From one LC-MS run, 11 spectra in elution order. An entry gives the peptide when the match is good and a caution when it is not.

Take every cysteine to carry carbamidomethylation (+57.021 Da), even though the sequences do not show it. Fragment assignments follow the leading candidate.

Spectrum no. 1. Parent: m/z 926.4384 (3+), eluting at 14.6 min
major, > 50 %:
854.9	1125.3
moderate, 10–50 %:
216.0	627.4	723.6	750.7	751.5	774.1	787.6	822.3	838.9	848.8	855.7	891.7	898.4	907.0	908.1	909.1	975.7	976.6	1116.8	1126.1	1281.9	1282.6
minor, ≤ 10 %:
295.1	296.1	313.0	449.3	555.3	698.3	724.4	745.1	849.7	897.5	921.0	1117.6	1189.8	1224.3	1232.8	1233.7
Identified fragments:
ion	m/z
y5	627.4
y7	897.5
y7^2	449.3
y9^2	555.3
y13^2	723.6
y14^2	774.1
y16^2	907.0
y17^2	975.7
y20^2	1125.3
y20^3	750.7
y21^2	1189.8
y23^2	1281.9
y23^3	854.9
b2	216.0
b3	313.0
y22-H2O^2	1224.3
y24-H2O^3	891.7
b3-H2O	295.1
y16-H2O^2 or y16-NH3^2	898.4
Best match: SQPSQ[Deamidated]PSDHHETPPAAPDRNPQNIR
Posterior probability: 65%
Measured neutral mass: 2776.293 Da

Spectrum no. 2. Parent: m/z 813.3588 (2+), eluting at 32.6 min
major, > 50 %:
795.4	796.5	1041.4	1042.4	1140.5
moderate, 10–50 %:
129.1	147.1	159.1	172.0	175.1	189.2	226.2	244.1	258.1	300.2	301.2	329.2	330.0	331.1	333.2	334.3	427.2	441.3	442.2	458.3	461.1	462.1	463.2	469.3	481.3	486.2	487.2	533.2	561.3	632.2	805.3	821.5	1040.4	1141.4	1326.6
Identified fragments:
ion	m/z
y1	147.1
y3	333.2
y4	462.1
y7	821.5
y9	1041.4
y10	1140.5
y11	1326.6
b2	172.0
b3	300.2
b4	486.2
b7	805.3
y1-H2O	129.1
b4-NH3	469.3
a4	458.3
W immonium	159.1
y4 isotope	463.2
y9 isotope	1042.4
y10 isotope	1141.4
Best match: GNQWVGYDDQ[Deamidated]ESVK
Posterior probability: 85%
Calculated monoisotopic mass: 1624.7005 Da
Precursor mass error: +1.5 ppm
Bonds covered: 8 of 13
Protein's organism: Homo sapiens
Measured neutral mass: 1624.703 Da
Residues the ladder does not order: G1-N2, G6-Y7, D8-Q10, S12-V13

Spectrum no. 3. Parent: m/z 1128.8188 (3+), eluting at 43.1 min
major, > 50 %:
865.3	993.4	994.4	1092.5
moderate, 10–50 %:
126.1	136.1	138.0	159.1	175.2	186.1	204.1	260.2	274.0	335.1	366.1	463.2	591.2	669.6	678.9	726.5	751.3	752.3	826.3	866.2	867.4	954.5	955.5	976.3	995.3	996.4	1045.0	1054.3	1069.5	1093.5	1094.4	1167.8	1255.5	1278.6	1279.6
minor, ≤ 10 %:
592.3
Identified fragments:
ion	m/z
y1	175.2
y2	335.1
y3	463.2
y4	591.2
y5	751.3
y6	865.3
y7	993.4
y8	1092.5
y9	1278.6
b7	826.3
b8	954.5
b9	1069.5
b11	1255.5
b12^2	678.9
b19^2	1054.3
y7-NH3	976.3
b19-H2O^2	1045.0
a3	260.2
Y immonium	136.1
W immonium	159.1
y5 isotope	752.3
y6 isotope	866.2
y7 isotope	994.4
y8 isotope	1093.5
Best match: LSSQCLHQN[Deamidated]GETLYNSGDTWVQNCQQCR
Posterior probability: 80%
Other contenders: LSSQCLHQ[Deamidated]NGETLYNSGDTWVQNCQQCR, 10%
The doubt is over which residue is modified.
Protein's organism: Homo sapiens
Measured neutral mass: 3383.435 Da

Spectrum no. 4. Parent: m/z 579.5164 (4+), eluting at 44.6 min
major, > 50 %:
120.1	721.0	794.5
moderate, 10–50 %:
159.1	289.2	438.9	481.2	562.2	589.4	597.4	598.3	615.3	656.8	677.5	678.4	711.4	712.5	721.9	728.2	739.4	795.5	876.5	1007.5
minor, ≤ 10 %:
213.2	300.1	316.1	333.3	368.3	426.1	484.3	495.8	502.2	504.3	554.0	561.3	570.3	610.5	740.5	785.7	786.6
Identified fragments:
ion	m/z
y2	289.2
y5	610.5
y6	739.4
y7	876.5
y7^2	438.9
y8	1007.5
y8^2	504.3
y9^2	554.0
y10^2	597.4
y11^2	677.5
y12^2	721.0
y12^3	481.2
y13^2	794.5
b2	316.1
b5	615.3
b6	728.2
b4-NH3	484.3
y3 or b3-H2O	426.1
b12-H2O^2 or b6-NH3	711.4
F immonium	120.1
W immonium	159.1
Best match: WQ[Deamidated]QGNIFSCSVMHEALHNR
Posterior probability: 90%
Other contenders: WQQ[Deamidated]GNIFSCSVMHEALHNR, 5%
The doubt is over which residue is modified.
Calculated monoisotopic mass: 2314.0372 Da
Precursor mass error: -0.3 ppm
Bonds covered: 12 of 18
Protein's organism: Homo sapiens
Measured neutral mass: 2314.036 Da
Residues the ladder does not order: W1-Q2, Q3-N5, A15-H17, N18-R19

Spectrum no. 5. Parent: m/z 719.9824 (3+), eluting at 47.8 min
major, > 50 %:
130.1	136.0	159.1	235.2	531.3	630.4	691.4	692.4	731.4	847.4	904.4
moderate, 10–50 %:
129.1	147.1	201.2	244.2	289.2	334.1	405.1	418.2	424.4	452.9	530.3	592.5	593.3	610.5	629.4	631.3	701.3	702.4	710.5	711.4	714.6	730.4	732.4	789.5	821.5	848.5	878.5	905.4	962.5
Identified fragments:
ion	m/z
y2	289.2
y3	418.2
y4	531.3
y5	630.4
y6	731.4
b10^2	592.5
b3-H2O	405.1
a2	235.2
Y immonium	136.0
W immonium	159.1
y5 isotope	631.3
y6 isotope	732.4
Best match: VYCDMNTENGGWTVIQ[Deamidated]NR
Posterior probability: 70%
Other contenders: VYCDMNTENGGWTVIQN[Deamidated]R, 10%; VYCDMNTEN[Deamidated]GGWTVIQNR, 5%
The doubt is over which residue is modified.
Protein's organism: Homo sapiens
Measured neutral mass: 2156.925 Da

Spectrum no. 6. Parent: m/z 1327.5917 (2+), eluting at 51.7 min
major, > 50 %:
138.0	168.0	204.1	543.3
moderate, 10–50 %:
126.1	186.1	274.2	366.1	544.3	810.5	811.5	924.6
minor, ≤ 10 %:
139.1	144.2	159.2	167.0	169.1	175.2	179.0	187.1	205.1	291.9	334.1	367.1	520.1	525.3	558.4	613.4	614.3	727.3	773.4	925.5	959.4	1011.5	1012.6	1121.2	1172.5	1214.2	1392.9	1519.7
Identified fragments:
ion	m/z
y1	175.2
y5	543.3
y8	810.5
y9	924.6
y10	1011.5
y15	1519.7
b2	274.2
y5-H2O	525.3
b6-H2O	613.4
b7-NH3	727.3
y5 isotope	544.3
y8 isotope	811.5
Best match: WSGQTAICDN[Deamidated]GAGYCSNPGIPIGTR selected as M+1
Posterior probability: 45%
Other contenders: WSGQTAICDNGAGYCSN[Deamidated]PGIPIGTR selected as M+1, 35%
Measured neutral mass: 2653.169 Da (M+1 peak)

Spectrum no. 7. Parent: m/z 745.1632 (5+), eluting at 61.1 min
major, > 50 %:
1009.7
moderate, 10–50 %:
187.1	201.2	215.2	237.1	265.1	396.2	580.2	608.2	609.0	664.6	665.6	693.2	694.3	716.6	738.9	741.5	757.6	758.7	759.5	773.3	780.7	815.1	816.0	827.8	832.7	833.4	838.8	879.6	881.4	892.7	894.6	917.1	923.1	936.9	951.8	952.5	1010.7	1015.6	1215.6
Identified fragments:
ion	m/z
y12^2	664.6
y14^2	757.6
y15^2	815.1
y16^2	879.6
b2	237.1
b17^2	833.4
b29^3	951.8
prec-H2O^5	741.5
Best match: HVGDLGN[Deamidated]VTADKDGVADVSIEDSVISLSGDHCIIGR
Posterior probability: 40%
Measured neutral mass: 3720.780 Da

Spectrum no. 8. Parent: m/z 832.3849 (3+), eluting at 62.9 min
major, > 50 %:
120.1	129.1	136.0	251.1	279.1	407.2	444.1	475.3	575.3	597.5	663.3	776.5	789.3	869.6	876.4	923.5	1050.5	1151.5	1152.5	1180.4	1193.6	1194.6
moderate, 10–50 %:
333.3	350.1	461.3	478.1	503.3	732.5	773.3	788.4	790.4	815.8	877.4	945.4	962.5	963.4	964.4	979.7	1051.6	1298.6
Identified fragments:
ion	m/z
y4	475.3
y6	732.5
y7	789.3
y8	876.4
y9	963.4
y10	1050.5
y11	1151.5
y12	1298.6
b2	279.1
b3	350.1
b4	407.2
a2	251.1
F immonium	120.1
Y immonium	136.0
y7 isotope	790.4
y10 isotope	1051.6
Best match: DYAGVFSDAGLTFTSSSGQ[Deamidated]QTAQR
Posterior probability: 50%
Other contenders: DYAGVFSDAGLTFTSSSGQQ[Deamidated]TAQR, 35%
The doubt is over which residue is modified.
Protein's organism: Homo sapiens
Measured neutral mass: 2494.133 Da

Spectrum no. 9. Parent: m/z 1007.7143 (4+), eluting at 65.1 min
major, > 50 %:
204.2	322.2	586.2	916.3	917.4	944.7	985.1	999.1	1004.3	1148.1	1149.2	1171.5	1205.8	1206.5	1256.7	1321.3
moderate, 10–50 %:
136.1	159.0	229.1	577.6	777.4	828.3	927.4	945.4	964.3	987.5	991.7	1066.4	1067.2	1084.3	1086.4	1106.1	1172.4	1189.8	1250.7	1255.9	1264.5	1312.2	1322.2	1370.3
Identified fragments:
ion	m/z
y7	777.4
y12	1264.5
y17^2	944.7
y19^2	1066.4
y20^2	1148.1
y21^2	1205.8
y22^2	1255.9
y24^2	1370.3
b8	916.3
b11-H2O	1171.5
y2 or b3	322.2
b29^3 or b10-H2O	1084.3
Y immonium	136.1
W immonium	159.0
b11-H2O isotope	1172.4
Best match: SPHWGSTYSVSVVETDYDQ[Deamidated]YALLYSQGSKGPGEDFR selected as M+1
Posterior probability: 70%
Other contenders: SPHWGSTYSVSVVETDYDQYALLYSQ[Deamidated]GSKGPGEDFR selected as M+1, 20%
Protein's organism: Homo sapiens
Measured neutral mass: 4026.828 Da (M+1 peak)

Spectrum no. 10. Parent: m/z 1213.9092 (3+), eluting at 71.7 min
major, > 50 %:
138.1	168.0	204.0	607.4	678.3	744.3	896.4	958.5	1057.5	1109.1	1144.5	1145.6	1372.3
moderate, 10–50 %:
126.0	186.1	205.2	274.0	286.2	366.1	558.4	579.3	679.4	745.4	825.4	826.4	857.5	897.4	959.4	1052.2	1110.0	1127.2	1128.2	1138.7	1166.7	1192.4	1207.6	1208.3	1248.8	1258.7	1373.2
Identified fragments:
ion	m/z
y2	274.0
y5	558.4
y7	744.3
y8	857.5
y9	958.5
y10	1144.5
y18^2	1052.2
y21^2	1166.7
y26^2	1372.3
y30^3	1057.5
b3	286.2
b6	607.4
b7	678.3
b8	825.4
b9	896.4
b23^2	1127.2
prec-H2O^3	1207.6
b7 isotope	679.4
y7 isotope	745.4
b9 isotope	897.4
y9 isotope	959.4
y10 isotope	1145.6
Best match: DGLLAHAFAPGTGVGGDSHFDDDELWTLGEGQVVR selected as M+1
Posterior probability: 85%
Calculated monoisotopic mass: 3637.7074 Da
Bonds covered: 15 of 34
Protein's organism: Homo sapiens
Measured neutral mass: 3638.706 Da (M+1 peak)
Residues the ladder does not order: D1-L3, L4-A5, P10-V14, G15-D17, S18-D23, E24-L25, G29-E30, G31-V33, V34-R35

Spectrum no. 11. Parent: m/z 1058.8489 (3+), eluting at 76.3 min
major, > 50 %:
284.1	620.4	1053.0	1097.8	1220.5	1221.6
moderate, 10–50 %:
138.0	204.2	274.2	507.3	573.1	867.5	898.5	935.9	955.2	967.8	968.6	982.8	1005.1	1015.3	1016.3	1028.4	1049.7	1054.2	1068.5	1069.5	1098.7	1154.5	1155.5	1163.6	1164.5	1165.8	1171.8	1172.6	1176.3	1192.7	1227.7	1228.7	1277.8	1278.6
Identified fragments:
ion	m/z
y5	573.1
y9	1068.5
y17^2	1005.1
y20^2	1154.5
y26^3	1015.3
prec-H2O^3	1053.0
Best match: MPCAEDYLSVVLNQ[Deamidated]LCVLHEKTPVSDR
Posterior probability: 35%
Other contenders: MPCAEDYLSVVLN[Deamidated]QLCVLHEKTPVSDR, 30%; MPCAEDYLSVVLNQLCVLHEKTPVSDR selected as M+1, 10%
Measured neutral mass: 3173.525 Da

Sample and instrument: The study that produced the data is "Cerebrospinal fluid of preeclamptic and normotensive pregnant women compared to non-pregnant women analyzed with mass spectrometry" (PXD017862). The sample originates from Homo sapiens. The digesting enzyme was trypsin. The fragmentation method was HCD, and the measurements were made on Orbitrap Fusion Lumos. Low-resolution MS/MS; allow 0.5 m/z on fragment masses.